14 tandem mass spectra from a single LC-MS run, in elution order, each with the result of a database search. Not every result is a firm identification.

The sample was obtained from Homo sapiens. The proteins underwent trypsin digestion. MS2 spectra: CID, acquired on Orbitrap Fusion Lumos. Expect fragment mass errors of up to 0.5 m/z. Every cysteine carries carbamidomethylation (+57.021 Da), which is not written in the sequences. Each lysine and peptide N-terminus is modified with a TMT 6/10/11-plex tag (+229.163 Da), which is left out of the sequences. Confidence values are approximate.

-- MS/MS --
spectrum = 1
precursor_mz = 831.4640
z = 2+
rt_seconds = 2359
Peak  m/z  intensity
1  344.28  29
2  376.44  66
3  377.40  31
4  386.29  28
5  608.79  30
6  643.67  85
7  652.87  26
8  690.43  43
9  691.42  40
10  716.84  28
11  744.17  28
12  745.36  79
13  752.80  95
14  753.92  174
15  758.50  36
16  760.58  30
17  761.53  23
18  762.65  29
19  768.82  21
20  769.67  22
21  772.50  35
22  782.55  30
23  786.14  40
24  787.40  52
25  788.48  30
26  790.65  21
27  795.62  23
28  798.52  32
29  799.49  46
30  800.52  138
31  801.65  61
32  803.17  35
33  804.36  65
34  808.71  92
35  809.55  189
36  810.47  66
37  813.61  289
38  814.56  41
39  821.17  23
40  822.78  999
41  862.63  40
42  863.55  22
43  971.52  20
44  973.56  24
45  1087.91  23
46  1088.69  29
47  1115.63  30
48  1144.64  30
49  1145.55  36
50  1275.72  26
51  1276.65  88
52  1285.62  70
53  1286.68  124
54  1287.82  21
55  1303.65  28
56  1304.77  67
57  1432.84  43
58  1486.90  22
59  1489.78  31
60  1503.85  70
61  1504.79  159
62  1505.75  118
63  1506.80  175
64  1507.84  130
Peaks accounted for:
376.44,y1
386.29,b1
643.67,b12²⁺ or a4
690.43,y5
782.55,b6-NH3
799.49,b6
862.63,y7
863.55,y7+i
971.52,b8
973.56,y9-NH3
1144.64,y11
1275.72,y12
1285.62,b12
Candidate: RMGPGATAGGAEK with an M+1 precursor [0.99]

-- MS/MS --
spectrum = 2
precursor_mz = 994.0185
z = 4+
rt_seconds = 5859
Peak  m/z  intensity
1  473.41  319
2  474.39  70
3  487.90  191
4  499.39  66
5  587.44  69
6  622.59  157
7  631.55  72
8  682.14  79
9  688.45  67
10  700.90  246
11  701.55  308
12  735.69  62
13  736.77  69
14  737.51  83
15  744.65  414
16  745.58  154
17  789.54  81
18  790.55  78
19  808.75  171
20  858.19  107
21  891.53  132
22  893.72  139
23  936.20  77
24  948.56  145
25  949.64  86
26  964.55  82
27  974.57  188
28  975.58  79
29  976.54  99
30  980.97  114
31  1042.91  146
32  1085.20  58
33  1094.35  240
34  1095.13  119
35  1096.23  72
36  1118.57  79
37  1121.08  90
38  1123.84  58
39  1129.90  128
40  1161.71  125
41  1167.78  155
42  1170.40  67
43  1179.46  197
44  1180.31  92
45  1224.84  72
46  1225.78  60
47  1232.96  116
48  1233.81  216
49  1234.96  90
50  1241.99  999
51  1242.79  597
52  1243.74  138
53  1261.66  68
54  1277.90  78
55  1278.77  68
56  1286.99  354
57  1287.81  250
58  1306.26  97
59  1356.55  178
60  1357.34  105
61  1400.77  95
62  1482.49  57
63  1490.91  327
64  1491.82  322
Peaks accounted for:
473.41,y2
474.39,y2+i
587.44,y3
688.45,y4
700.90,y11²⁺
744.65,y12²⁺
789.54,y5
808.75,y13²⁺
858.19,y14²⁺
891.53,b7
893.72,y15²⁺
936.20,b17-H2O²⁺
964.55,b18-H2O²⁺ or a8
974.57,b8-H2O
975.58,b8-H2O+i
1042.91,y18²⁺
1085.20,b20-H2O²⁺
1094.35,b20²⁺
1118.57,y8
1129.90,b21²⁺
1170.40,b22-H2O²⁺
1179.46,b22²⁺
1232.96,y22-H2O²⁺
1241.99,y22²⁺
1261.66,b11
1277.90,b24-H2O²⁺
1286.99,b24²⁺
1356.55,y24²⁺
1400.77,y11
1490.91,b13 or y27²⁺
Candidate: STPSTSTTPTATQPTSLGQLAVQSPGQSNQTTNPK with an M+1 precursor [0.70] or STPSTSTTPTATQPTSLGQ[Deamidated]LAVQSPGQSNQTTNPK [0.10]

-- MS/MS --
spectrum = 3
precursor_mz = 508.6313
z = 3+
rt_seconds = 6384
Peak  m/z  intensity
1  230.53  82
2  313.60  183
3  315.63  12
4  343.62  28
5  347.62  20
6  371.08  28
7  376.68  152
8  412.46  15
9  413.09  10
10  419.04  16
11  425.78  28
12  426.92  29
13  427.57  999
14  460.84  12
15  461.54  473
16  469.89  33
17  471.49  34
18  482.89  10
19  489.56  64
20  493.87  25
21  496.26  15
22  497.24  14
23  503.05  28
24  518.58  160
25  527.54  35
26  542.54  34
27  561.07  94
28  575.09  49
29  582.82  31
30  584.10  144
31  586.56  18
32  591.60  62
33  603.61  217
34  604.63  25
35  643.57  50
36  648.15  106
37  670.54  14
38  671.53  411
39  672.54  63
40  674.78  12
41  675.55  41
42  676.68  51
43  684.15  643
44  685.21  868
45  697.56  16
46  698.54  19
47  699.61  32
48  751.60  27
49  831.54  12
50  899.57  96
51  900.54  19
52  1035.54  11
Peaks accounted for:
371.08,y4²⁺
427.57,y5²⁺
461.54,b6²⁺
489.56,y2
518.58,b7²⁺ or y7-H2O²⁺
527.54,y7²⁺
542.54,b3
575.09,b8²⁺
591.60,y8²⁺
603.61,y3
604.63,y3+i
671.53,b4
672.54,b4+i
Candidate: LQAEIDNIK + a sodium ion in place of a proton (+21.982 Da) (site open) [0.90]

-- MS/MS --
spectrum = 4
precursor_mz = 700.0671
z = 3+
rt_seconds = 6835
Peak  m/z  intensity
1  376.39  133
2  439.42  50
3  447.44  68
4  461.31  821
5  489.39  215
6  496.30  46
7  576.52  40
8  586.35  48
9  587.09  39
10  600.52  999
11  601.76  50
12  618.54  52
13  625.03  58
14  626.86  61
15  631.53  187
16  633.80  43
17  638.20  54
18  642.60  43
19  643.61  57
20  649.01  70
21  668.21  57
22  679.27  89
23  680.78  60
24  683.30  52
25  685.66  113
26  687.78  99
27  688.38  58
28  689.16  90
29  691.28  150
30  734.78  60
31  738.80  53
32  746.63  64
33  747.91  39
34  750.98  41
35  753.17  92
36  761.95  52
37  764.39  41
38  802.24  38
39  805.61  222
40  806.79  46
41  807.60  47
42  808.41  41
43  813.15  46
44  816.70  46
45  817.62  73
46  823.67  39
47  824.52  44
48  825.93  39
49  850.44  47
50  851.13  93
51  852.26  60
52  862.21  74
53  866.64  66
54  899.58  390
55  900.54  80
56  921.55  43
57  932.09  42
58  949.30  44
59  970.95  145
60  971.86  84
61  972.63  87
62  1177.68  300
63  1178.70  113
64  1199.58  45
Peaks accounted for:
376.39,y1
489.39,y2
496.30,b2
600.52,b8²⁺
625.03,y9²⁺
649.01,b9²⁺
747.91,b11²⁺
805.61,b12²⁺
850.44,b5
862.21,b13²⁺
866.64,y13²⁺
899.58,y6
900.54,y6+i
1199.58,b8
Candidate: HEQILVLDPPTDLK with a sodium ion in place of a proton (+21.982 Da); the site is not settled [0.90]

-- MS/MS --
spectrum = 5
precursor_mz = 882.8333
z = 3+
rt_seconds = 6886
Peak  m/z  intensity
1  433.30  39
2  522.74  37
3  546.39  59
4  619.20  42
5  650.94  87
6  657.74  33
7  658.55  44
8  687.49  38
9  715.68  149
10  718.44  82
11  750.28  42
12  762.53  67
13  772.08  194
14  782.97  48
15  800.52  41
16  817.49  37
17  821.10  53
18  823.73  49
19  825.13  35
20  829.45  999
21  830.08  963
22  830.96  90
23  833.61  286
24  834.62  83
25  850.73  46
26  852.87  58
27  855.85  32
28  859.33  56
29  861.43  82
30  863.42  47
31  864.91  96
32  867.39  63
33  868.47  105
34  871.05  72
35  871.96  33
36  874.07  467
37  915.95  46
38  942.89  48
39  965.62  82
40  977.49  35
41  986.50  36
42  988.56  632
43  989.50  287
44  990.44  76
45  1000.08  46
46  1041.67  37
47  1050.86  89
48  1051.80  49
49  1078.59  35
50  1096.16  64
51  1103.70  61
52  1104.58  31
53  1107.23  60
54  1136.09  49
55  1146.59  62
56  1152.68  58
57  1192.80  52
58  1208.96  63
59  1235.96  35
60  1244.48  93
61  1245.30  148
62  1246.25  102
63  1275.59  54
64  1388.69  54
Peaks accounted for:
433.30,y2
546.39,y3
650.94,b7²⁺
715.68,b8²⁺
762.53,y5
772.08,b9²⁺
829.45,b10²⁺
988.56,y7
989.50,y7+i
1050.86,b14²⁺
1103.70,y8
1104.58,y8+i
1107.23,b15²⁺
Candidate: LLTEKQEELDPESELGK with an M+1 precursor [0.98]

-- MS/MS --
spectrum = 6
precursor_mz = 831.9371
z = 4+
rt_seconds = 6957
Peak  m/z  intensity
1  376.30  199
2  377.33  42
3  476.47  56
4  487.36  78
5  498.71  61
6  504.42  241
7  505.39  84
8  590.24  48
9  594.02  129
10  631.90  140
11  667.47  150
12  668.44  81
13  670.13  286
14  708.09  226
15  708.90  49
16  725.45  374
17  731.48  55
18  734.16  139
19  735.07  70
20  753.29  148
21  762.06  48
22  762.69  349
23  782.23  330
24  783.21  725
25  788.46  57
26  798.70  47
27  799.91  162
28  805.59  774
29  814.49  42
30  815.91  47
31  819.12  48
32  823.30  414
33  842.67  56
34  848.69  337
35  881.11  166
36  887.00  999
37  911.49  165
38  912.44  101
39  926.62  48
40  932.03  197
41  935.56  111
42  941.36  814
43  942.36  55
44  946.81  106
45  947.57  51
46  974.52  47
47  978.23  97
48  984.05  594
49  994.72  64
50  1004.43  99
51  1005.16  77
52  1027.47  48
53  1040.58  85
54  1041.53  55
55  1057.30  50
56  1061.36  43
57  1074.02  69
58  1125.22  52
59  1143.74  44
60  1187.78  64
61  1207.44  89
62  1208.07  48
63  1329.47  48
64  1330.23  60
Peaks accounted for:
376.30,y1
377.33,y1+i
487.36,y2-NH3
504.42,y2
505.39,y2+i
631.90,b12³⁺
667.47,y3
670.13,b13³⁺
708.09,b14³⁺ or y9-H2O²⁺
762.69,b15³⁺
782.23,y4
805.59,b16³⁺ or b5-H2O
823.30,b5
848.69,b17³⁺
887.00,b18³⁺
911.49,y5
912.44,y5+i
935.56,b6-NH3
941.36,b19³⁺
984.05,b20³⁺
1004.43,b13²⁺
1040.58,y6
1041.53,y6+i
1207.44,b16²⁺
Candidate: LLTQ[Deamidated]HENIKNEIDNYEEDYQK [0.25] or LLTQHENIKN[Deamidated]EIDNYEEDYQK [0.25] or LLTQHEN[Deamidated]IKNEIDNYEEDYQK [0.20] or LLTQHENIKNEIDN[Deamidated]YEEDYQK [0.10]
The site of the modification is ambiguous.

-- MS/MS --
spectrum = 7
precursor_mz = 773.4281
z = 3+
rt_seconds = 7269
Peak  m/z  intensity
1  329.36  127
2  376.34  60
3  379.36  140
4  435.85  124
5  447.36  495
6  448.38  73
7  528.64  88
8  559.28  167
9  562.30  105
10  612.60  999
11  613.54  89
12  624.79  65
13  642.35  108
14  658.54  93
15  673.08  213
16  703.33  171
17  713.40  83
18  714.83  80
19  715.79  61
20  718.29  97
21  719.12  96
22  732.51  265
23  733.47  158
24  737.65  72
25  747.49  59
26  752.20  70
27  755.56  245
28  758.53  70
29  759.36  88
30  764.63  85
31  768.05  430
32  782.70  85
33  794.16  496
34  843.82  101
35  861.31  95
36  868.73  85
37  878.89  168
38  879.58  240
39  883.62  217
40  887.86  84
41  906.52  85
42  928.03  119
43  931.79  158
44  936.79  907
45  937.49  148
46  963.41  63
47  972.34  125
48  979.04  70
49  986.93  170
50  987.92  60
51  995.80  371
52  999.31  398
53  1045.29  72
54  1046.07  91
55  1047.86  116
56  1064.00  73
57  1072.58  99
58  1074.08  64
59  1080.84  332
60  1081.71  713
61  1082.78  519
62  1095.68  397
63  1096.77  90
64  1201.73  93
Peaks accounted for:
329.36,b1
376.34,y1
447.36,y2
448.38,y2+i
562.30,y3
612.60,y9²⁺
642.35,b4
732.51,y5
733.47,y5+i
737.65,b5-H2O
755.56,b5
782.70,y13²⁺
794.16,b13²⁺
883.62,b7 or y6
931.79,y16²⁺
936.79,b16²⁺
972.34,b17²⁺
995.80,y17²⁺
1095.68,b9
1096.77,b9+i
Candidate: VQANLGAPDINIEGLDAK plus a sodium ion in place of a proton (+21.982 Da), site not determined [0.90]

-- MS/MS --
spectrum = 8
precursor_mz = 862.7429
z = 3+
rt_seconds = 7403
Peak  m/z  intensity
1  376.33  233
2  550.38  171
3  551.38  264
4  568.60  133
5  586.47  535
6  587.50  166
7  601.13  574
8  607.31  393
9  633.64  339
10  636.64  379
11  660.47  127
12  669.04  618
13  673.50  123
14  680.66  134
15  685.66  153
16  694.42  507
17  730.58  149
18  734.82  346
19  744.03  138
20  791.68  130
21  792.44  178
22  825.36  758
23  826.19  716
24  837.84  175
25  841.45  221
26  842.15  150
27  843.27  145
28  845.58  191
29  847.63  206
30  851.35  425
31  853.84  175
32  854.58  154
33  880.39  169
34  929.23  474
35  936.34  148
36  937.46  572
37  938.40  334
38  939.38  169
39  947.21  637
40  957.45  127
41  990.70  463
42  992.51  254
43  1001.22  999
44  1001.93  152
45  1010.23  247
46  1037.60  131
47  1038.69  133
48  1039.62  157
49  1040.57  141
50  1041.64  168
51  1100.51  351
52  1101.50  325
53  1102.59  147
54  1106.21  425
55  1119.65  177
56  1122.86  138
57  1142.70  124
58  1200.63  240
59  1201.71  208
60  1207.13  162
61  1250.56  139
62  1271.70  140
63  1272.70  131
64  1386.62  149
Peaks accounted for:
550.38,y4
607.31,y5
636.64,b10²⁺
660.47,b4
694.42,y6
744.03,b12²⁺
825.36,b13²⁺
853.84,b14²⁺
880.39,y7
937.46,y8
938.40,y8+i
947.21,b15²⁺
990.70,b16²⁺
1010.23,b17-H2O²⁺
1100.51,y9
1122.86,y20²⁺
1200.63,b9
1201.71,b9+i
1271.70,b10
1272.70,b10+i
1386.62,y12
Candidate: LTESPCALVASQYGWSGN[Deamidated]MER [0.85]

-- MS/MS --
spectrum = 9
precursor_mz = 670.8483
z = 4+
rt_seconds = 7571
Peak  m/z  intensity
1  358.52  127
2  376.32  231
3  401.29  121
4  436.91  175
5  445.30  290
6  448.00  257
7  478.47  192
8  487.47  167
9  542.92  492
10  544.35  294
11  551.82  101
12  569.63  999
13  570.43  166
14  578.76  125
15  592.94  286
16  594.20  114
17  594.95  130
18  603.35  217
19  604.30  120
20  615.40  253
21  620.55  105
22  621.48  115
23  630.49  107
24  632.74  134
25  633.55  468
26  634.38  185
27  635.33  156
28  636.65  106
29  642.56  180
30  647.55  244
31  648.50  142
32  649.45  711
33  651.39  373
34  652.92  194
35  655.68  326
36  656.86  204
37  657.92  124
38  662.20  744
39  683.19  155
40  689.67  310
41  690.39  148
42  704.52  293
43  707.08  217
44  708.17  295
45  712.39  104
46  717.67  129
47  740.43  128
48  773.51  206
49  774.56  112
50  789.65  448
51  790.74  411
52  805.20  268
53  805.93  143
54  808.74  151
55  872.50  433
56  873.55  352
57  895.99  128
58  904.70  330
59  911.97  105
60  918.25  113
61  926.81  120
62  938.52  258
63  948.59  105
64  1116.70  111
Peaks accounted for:
445.30,y4
544.35,y5
615.40,y6
633.55,b9²⁺
651.39,y13²⁺
708.17,y14²⁺
773.51,b5
774.56,b5+i
789.65,y15²⁺
872.50,b6
904.70,y17²⁺
Candidate: LTETVVTEYLNSGNANEAVNGVR with an M+1 precursor [0.55] or LTETVVTEYLN[Deamidated]SGNANEAVNGVR [0.20] or LTETVVTEYLNSGN[Deamidated]ANEAVNGVR [0.10]

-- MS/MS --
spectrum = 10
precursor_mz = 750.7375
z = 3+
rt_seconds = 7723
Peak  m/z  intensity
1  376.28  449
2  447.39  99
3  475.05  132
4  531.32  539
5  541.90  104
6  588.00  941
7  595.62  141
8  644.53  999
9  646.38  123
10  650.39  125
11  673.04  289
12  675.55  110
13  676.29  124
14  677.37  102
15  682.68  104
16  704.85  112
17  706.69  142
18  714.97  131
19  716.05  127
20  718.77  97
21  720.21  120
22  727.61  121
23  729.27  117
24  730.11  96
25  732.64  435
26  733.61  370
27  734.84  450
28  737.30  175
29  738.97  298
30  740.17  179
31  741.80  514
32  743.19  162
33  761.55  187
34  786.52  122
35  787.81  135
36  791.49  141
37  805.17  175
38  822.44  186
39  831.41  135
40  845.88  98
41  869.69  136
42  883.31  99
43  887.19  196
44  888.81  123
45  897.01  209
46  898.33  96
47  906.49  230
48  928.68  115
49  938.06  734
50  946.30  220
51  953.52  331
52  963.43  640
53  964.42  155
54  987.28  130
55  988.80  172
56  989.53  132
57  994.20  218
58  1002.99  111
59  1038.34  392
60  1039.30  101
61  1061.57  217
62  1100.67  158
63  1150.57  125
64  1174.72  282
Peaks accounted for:
376.28,y1
447.39,y2
531.32,b8²⁺
588.00,b9²⁺
595.62,y9²⁺
644.53,b10²⁺
673.04,b11²⁺
676.29,y4
791.49,y5
906.49,y6
938.06,b16²⁺
963.43,y7
964.42,y7+i
1061.57,b8
1174.72,b9
Candidate: NDLGVGYLLIGDN[Deamidated]DNAK [0.80] or NDLGVGYLLIGDNDN[Deamidated]AK [0.20]
The site of the modification is ambiguous.

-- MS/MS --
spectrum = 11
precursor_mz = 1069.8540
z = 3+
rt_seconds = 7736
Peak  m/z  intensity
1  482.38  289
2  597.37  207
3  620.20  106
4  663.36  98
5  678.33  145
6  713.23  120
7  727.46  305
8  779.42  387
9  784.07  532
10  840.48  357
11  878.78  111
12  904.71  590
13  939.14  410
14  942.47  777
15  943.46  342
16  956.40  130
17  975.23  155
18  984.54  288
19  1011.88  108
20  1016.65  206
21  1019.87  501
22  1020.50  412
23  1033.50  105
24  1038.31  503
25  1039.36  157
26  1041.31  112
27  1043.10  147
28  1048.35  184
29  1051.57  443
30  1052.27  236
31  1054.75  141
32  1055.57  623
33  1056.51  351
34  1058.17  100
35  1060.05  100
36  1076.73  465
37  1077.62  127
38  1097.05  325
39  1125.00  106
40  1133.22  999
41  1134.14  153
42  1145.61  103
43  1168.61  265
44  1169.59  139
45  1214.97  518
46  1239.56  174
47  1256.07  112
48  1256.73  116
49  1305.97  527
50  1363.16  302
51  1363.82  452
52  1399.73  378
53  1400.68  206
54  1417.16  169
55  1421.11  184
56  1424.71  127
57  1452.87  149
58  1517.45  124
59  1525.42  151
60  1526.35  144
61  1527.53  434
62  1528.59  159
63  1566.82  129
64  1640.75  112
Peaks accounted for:
482.38,b2
597.37,b3
620.20,b8²⁺ or y11²⁺
663.36,b9²⁺
678.33,y6
727.46,b11²⁺
779.42,y7
784.07,b12²⁺
840.48,b13²⁺
904.71,b14²⁺
942.47,y8
943.46,y8+i
984.54,b15²⁺
1019.87,b16²⁺
1055.57,y9
1056.51,y9+i
1076.73,b17²⁺
1133.22,b18²⁺
1168.61,y10
1169.59,y10+i
1214.97,b19²⁺
1239.56,y11
1305.97,y23²⁺
1363.16,y24²⁺
1399.73,y12
1400.68,y12+i
1421.11,y25²⁺
1452.87,b24²⁺
1566.82,b12
1640.75,y14
Candidate: HDDRLNEESGALLQCALLYTSCAGQR with an M+1 precursor [0.90] or HDDRLNEESGALLQ[Deamidated]CALLYTSCAGQR [0.05]
Deamidation and a 13C precursor both add about 1 Da.

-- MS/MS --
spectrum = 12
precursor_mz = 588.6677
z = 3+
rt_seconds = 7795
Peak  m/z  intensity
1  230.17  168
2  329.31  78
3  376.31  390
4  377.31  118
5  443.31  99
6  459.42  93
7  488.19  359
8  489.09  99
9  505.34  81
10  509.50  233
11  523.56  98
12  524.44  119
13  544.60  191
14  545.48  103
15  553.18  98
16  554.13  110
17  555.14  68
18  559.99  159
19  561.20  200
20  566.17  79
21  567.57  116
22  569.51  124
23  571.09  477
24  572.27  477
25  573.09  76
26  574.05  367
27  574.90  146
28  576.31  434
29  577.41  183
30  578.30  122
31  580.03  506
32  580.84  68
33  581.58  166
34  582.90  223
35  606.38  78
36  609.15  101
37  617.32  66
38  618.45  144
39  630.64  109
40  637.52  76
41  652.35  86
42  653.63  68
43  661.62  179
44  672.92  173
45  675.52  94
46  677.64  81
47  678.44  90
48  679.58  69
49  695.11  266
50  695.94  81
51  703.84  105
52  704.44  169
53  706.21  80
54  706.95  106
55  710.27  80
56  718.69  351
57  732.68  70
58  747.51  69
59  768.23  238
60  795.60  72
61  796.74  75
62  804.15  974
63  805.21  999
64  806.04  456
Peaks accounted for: none made
Candidate: not identified

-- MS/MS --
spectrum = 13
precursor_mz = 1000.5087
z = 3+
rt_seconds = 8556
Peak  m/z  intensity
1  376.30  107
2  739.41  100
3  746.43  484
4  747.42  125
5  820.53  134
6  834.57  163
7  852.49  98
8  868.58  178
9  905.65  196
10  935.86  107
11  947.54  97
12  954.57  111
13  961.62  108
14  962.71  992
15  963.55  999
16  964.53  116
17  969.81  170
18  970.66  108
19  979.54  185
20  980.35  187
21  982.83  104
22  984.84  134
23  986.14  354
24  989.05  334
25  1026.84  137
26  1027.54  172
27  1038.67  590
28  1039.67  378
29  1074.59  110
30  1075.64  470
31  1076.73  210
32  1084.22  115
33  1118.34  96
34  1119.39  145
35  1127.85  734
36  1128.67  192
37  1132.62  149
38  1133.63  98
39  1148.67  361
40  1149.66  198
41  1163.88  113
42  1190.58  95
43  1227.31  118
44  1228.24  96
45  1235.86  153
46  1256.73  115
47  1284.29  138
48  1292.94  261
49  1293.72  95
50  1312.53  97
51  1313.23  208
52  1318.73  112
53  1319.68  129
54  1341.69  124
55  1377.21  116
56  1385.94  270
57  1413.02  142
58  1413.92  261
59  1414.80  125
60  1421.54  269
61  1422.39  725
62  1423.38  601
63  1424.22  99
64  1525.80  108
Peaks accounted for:
376.30,y1
746.43,b4
747.42,b4+i
834.57,y5
947.54,y6
961.62,b6
963.55,y15²⁺
1026.84,b16²⁺
1074.59,b7
1075.64,y7
1076.73,y7+i
1127.85,y18²⁺
1163.88,b18²⁺
1235.86,y20²⁺
1292.94,y21²⁺
1312.53,b21²⁺
1341.69,y9
1525.80,y11
Candidate: WNTDNTLGTEIAIEDQICQGLK, carrying a sodium ion in place of a proton (+21.982 Da) at an undetermined site [0.90]

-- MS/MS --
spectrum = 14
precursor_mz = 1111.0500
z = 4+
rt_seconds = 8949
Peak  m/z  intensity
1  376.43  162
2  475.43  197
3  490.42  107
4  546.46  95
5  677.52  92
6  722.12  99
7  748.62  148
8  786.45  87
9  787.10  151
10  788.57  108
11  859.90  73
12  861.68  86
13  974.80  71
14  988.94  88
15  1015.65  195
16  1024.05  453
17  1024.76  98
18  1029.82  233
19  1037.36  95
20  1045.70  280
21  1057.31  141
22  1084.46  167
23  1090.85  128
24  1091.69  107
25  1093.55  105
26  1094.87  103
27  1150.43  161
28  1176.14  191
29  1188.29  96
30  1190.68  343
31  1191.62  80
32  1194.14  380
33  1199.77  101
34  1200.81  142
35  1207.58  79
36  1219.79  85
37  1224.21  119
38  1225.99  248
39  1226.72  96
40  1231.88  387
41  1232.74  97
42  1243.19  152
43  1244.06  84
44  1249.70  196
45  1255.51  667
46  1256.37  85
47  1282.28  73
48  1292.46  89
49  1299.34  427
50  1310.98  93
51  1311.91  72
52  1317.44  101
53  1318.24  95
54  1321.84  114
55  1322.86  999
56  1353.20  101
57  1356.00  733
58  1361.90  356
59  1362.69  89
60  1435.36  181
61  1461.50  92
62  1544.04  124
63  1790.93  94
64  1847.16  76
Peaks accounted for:
376.43,y1
475.43,y2 or b3
546.46,y3
677.52,y4
748.62,y5
786.45,y13²⁺
861.68,y6
1045.70,b18²⁺
1084.46,y28³⁺
1176.14,y19²⁺
1190.68,y9 or b9
1249.70,a10
1322.86,y34³⁺
1361.90,b23²⁺
1435.36,b24²⁺
1461.50,y25²⁺
1847.16,b32²⁺
Candidate: ASSDLCDLVSNQSAEGLLEDCDLFGPARDDVLAMAVK with an M+1 precursor [0.90]